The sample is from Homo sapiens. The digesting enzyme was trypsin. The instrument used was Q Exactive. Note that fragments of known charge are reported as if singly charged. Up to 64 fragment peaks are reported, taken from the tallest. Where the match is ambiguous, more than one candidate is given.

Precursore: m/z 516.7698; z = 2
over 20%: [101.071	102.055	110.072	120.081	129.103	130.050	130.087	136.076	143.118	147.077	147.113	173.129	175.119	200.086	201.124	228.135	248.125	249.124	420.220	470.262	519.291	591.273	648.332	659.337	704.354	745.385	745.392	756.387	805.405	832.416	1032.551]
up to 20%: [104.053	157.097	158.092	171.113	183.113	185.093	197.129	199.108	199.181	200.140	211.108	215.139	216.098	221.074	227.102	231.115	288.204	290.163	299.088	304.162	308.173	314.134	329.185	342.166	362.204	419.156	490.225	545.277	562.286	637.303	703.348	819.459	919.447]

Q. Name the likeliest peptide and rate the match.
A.
#1 SISPEVSASR - 99%

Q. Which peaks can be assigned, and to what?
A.
a2 173.129
y1 175.119
b2 201.124
y7 745.385
y8 832.416
y5 519.291
y4 420.220
y6 648.332
imm(E) 102.055
b2-H2O 183.113
int(SPE) 314.134
y1-NH3 158.092

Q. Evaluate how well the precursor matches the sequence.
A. Theoretical m/z = 516.7696, thus error = +0.3 ppm.